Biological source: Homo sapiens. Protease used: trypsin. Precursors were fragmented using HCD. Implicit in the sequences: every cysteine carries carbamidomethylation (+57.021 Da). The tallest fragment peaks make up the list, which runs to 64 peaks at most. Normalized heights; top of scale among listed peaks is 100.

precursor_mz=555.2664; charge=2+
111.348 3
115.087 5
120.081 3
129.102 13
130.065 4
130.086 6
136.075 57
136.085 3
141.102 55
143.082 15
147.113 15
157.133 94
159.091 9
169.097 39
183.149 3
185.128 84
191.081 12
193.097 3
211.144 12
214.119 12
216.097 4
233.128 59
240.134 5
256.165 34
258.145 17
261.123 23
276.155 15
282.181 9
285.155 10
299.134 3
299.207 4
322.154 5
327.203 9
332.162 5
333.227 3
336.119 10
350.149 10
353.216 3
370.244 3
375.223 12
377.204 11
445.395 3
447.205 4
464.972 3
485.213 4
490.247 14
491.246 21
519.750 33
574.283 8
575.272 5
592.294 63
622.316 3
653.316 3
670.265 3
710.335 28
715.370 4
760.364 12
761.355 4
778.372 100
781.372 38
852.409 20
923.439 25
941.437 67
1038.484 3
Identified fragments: 147.113 = y1, 276.155 = y2, 377.204 = y3, 491.246 = y4, 592.294 = y5, 778.372 = y6, 941.437 = y7, 1038.484 = y8, 519.750 = y8++, 169.097 = b2, 332.162 = b3, 129.102 = y1-H2O, 130.086 = y1-NH3, 258.145 = y2-H2O, 574.283 = y5-H2O, 575.272 = y5-NH3, 760.364 = y6-H2O, 141.102 = a2, 216.097 = internal-TN, 233.128 = internal-PY-CO, 261.123 = internal-PY, 322.154 = internal-YW-CO, 350.149 = internal-YW, 447.205 = internal-PYW, 136.075 = imm(Y), 159.091 = imm(W)
Assignment: APYWTNTEK
Posterior probability: 99%
Mods: none
Elemental formula: C51H72N12O16
Precursor mass error: -0.6 ppm
Matched intensity: 56%
Cleavages seen: 8 of 8
Order not fixed by the main ion series: none